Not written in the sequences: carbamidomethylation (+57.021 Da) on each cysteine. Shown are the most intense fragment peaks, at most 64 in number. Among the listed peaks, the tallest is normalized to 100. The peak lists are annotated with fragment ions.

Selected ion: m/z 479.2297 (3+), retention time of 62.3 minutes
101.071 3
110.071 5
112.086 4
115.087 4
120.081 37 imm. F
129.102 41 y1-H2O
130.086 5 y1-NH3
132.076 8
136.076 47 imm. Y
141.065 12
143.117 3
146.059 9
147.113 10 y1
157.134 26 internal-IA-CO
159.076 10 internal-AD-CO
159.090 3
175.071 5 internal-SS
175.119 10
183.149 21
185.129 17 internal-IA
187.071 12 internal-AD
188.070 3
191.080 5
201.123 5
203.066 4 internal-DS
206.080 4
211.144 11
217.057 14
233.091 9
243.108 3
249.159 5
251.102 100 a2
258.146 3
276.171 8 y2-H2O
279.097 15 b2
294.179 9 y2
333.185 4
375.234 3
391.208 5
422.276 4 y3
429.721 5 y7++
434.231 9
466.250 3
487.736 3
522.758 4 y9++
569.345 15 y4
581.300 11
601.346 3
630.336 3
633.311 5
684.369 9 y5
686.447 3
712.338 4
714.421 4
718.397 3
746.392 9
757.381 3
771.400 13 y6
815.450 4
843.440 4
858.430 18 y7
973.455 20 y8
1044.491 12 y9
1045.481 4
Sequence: DYIADSSDFKFK
Assignment confidence: 99%
Monoisotopic mass: 1434.6667 Da | Precursor mass error: +0.4 ppm | Matched intensity: 66% | Cleavages seen: 10 of 11 | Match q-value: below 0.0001 | Taxon: Streptococcus mutans | Neutral mass: 1434.667 Da | Stretches of unproven order: D1-Y2

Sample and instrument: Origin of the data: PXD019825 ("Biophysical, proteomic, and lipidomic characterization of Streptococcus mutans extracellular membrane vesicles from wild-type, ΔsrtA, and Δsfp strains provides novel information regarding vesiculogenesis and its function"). Biological source: Streptococcus mutans serotype C. Sample conditions: material: cytoplasmic membrane; medium: Terleckyj defined medium; genotype: srtA deletion. The enzyme used for digestion was trypsin. MS instrument: Q Exactive HF.